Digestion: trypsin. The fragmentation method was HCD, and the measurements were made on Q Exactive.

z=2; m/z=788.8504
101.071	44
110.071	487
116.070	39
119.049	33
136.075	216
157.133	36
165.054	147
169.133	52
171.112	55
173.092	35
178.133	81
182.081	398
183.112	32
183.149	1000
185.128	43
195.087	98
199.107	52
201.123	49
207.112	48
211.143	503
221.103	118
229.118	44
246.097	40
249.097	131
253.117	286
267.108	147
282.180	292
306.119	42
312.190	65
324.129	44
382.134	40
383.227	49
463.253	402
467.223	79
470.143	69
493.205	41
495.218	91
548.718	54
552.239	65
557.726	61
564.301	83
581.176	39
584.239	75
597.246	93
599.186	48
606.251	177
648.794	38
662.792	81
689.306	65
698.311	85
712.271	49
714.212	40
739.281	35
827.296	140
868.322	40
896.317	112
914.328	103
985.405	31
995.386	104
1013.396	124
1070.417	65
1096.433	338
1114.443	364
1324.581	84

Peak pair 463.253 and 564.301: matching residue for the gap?
The residue mass of threonine (T) is 101.048, which matches the gap of 101.048.

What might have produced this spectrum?
LDEHGC[Carbamidomethyl]DSVTPIAY, 0.99

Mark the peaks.
182.081 y1 +Y; 253.117 y2 +A; 463.253 y4 +PI; 564.301 y5 +T; 229.118 b2 +LD; 495.218 b4 +EH; 552.239 b5 +G; 712.271 b6 +C[Carbamidomethyl]; 827.296 b7 +D; 914.328 b8 +S; 1013.396 b9 +V; 1114.443 b10 +T; 557.726 b10(2+); 606.251 b11(2+) +P; 1324.581 b12 +I; 662.792 b12(2+); 698.311 b13(2+) +A; 896.317 b8-H2O; 995.386 b9-H2O; 1096.433 b10-H2O; 548.718 b10-H2O(2+); 597.246 b11-H2O(2+); 689.306 b13-H2O(2+); 201.123 a2; 467.223 a4; 985.405 a9; 157.133 internal-IA-CO; 171.112 internal-TP-CO; 183.149 internal-PI-CO; 185.128 internal-IA; 195.087 internal-HG; 199.107 internal-TP; 211.143 internal-PI; 249.097 internal-EH-H2O; 267.108 internal-EH; 282.180 internal-PIA; 306.119 internal-EHG-H2O; 312.190 internal-TPI; 324.129 internal-EHG; 382.134 internal-DEH; 383.227 internal-TPIA; 470.143 internal-HGC[Carbamidomethyl]D; 110.071 immonium H; 136.075 immonium Y

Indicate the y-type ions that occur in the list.
y1, y2, y4 and y5.

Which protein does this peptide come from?
Cytosol aminopeptidase domain-containing protein (Bma-lap-2, A0A4E9FSX9), residues 458 to 471.